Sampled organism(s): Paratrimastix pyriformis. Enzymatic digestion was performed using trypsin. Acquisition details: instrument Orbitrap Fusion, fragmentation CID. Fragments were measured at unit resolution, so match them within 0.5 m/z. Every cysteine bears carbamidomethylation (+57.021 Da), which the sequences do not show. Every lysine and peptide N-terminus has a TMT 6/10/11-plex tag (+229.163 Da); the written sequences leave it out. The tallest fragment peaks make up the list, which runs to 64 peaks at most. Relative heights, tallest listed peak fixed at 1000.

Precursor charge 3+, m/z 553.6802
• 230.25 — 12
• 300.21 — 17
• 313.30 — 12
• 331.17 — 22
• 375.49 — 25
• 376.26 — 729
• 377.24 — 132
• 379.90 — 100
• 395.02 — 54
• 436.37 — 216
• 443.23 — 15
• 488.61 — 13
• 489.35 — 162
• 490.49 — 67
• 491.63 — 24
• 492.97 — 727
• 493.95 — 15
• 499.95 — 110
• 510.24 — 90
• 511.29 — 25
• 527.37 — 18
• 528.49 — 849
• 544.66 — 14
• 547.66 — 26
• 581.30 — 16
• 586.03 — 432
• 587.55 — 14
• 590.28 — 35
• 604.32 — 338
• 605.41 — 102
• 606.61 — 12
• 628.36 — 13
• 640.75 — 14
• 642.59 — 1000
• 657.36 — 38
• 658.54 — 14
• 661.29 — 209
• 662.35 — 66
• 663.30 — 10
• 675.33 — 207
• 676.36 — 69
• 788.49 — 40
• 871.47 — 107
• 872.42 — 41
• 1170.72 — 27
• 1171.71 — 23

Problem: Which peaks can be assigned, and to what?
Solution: 376.26 -> y1, 489.35 -> y2, 604.32 -> y3, 675.33 -> y4, 788.49 -> y5, 499.95 -> y7(2+), 443.23 -> b3, 590.28 -> b4, 661.29 -> b5, 331.17 -> b5(2+), 379.90 -> b6(2+), 871.47 -> b7, 436.37 -> b7(2+), 492.97 -> b8(2+), 528.49 -> b9(2+), 1170.72 -> b10, 586.03 -> b10(2+), 642.59 -> b11(2+), 657.36 -> y4-18, 547.66 -> prec-18(3+), 377.24 -> y1 isotope, 490.49 -> y2 isotope, 605.41 -> y3 isotope, 658.54 -> y4-18 isotope, 662.35 -> b5 isotope, 676.36 -> y4 isotope, 872.42 -> b7 isotope, 1171.71 -> b10 isotope

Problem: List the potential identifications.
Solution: {"AAAFAPLLADLK": "almost certain"}

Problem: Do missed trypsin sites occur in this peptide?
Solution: No missed sites.

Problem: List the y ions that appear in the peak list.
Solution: y1, y2, y3, y4, y5 and y7.

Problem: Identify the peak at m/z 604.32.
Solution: m/z 604.32 = y3; the last 3 residues (DLK), charge 1+.

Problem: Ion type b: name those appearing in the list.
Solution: b3, b4, b5, b6, b7, b8, b9, b10 and b11.